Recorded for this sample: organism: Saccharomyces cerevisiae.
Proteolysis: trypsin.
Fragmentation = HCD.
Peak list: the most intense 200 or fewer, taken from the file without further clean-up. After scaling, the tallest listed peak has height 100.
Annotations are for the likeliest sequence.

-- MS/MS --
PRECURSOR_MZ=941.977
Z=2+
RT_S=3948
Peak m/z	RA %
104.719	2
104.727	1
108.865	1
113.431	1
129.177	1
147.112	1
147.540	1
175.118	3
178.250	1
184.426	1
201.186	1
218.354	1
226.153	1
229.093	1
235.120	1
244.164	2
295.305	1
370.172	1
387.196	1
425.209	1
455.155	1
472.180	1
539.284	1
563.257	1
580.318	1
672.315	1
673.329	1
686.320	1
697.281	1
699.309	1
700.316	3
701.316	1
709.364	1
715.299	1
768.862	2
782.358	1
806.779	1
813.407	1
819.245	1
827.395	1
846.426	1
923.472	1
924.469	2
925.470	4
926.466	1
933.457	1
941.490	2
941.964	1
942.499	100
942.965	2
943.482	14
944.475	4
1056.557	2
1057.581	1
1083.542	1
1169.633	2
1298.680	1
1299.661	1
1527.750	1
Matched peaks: {"147.11": "y1", "244.16": "y2", "580.32": "y5", "709.36": "y6", "846.43": "y7", "1056.56": "y9", "1169.63": "y10", "1298.68": "y11", "229.09": "b2", "472.18": "b4", "827.40": "b7", "226.15": "y2-H2O", "925.47": "y8-H2O", "455.16": "b4-NH3", "697.28": "b6-NH3", "933.46": "precursor-NH3(2+)", "563.26": "internal PHEQA", "700.32": "internal PHEQAH", "701.32": "internal PHEQAH M+1", "926.47": "y8-H2O M+1"}
Plausible peptides:
1. NNQDLELLPHEQAHPK [98%]
PTMs: none
Elemental formula: C81H127N25O27
Calculated monoisotopic mass: 1881.9333 Da
Explained intensity: 14%
Cleavages seen: 10 of 15
Precursor neutral mass: 1881.939 Da
Order not shown by the fragments: Q3-D4, L8-P9, Q12-H14